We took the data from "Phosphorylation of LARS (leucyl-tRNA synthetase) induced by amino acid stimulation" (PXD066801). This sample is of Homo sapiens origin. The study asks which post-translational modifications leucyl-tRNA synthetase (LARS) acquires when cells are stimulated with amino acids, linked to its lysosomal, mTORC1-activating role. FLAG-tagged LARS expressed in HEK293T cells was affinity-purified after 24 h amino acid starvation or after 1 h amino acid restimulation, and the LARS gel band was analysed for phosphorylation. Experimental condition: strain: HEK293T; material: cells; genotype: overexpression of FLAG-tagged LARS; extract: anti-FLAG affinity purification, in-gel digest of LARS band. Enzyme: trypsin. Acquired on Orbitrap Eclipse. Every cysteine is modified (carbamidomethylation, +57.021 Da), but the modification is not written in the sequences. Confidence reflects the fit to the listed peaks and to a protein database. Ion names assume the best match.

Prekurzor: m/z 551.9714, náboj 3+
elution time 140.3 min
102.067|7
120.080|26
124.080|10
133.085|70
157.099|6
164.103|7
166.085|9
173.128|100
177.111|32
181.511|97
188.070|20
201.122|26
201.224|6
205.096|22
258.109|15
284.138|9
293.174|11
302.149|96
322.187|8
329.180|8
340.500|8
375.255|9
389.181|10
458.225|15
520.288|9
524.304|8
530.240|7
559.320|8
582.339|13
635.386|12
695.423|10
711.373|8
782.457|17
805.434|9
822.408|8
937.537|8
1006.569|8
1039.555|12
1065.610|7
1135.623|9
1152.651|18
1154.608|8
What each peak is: 205.10 [y1 +W] | 302.15 [y2 +P] | 389.18 [y3 +S] | 201.12 [b2 +SL] | 329.18 [b3 +Q] | 458.23 [b4 +E] | 1039.56 [b9] | 520.29 [b9 2+] | 1152.65 [b10 +I] | 284.14 [y2-H2O] | 805.43 [y7-H2O] | 1135.62 [b10-NH3] | 173.13 [a2] | 258.11 [int. QE] | 322.19 [int. LAH] | 120.08 [imm(F)]
Peptide: SLQELFLAHILSPW, probability 0.99
Mods: none; Molecular formula: C80H120N18O20; Precursor error: -0.2 ppm; Intensity explained: 48%; Backbone bonds with an ion: 8 of 13; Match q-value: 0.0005; Protein: Poly [ADP-ribose] polymerase 1 (PARP1, P09874); Taxon: Homo sapiens; Cleavage: one end was not made by the enzyme